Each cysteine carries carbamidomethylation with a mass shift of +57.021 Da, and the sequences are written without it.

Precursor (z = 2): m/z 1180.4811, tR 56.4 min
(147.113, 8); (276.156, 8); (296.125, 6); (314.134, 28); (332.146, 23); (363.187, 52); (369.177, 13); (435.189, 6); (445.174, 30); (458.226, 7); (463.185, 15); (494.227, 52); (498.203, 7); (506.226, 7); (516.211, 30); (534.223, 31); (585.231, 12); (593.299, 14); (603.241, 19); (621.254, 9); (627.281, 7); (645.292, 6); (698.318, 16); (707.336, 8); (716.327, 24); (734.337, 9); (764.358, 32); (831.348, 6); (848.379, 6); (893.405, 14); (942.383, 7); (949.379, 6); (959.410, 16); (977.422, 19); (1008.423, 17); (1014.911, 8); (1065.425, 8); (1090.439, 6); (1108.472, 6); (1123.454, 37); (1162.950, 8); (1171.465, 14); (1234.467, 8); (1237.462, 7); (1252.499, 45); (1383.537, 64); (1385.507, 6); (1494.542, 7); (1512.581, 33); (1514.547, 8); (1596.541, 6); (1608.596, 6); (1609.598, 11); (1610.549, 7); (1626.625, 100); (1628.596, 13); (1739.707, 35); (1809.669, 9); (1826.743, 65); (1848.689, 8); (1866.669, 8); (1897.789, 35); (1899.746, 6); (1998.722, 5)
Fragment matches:
| m/z | ion |
|---|---|
| 147.113 | y1 +K |
| 276.156 | y2 +E |
| 363.187 | y3 +S |
| 494.227 | y4 +M |
| 593.299 | y5 +V |
| 707.336 | y6 +N |
| 764.358 | y7 +G |
| 893.405 | y8 +E |
| 1008.423 | y9 +D |
| 1123.454 | y10 +D |
| 1252.499 | y11 +E |
| 1383.537 | y12 +M |
| 1512.581 | y13 +E |
| 1626.625 | y14 +N |
| 1739.707 | y15 +L |
| 1826.743 | y16 +S |
| 1897.789 | y17 +A |
| 1014.911 | y18^2 +M |
| 1065.425 | y19^2 +T |
| 332.146 | b3 +ETT |
| 463.185 | b4 +M |
| 534.223 | b5 +A |
| 621.254 | b6 +S |
| 734.337 | b7 +L |
| 848.379 | b8 +N |
| 977.422 | b9 +E |
| 1108.472 | b10 +M |
| 1608.596 | y14-H2O |
| 1609.598 | y14-NH3 |
| 314.134 | b3-H2O |
| 445.174 | b4-H2O |
| 516.211 | b5-H2O |
| 603.241 | b6-H2O |
| 716.327 | b7-H2O |
| 831.348 | b8-NH3 |
| 959.410 | b9-H2O |
| 435.189 | a4 |
| 506.226 | a5 |
| 1171.465 | precursor-H2O^2 |
Leading candidate: ETTMASLNEMEDDEGNVMSEK (near certain, 99%)
Mods: none; Formula: C92H150N24O42S3; Calculated mass: 2358.9502 Da; Share of listed intensity explained: 83%; Bond coverage: 19 of 20; Protein match: Pre-mRNA-splicing factor sap61 (sap61, O59706); Neutral mass: 2358.948 Da

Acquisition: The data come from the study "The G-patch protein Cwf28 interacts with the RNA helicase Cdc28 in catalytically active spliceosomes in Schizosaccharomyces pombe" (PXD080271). Sample: Schizosaccharomyces pombe. Digested with trypsin. MS2 spectra: HCD, acquired on LTQ Orbitrap Elite.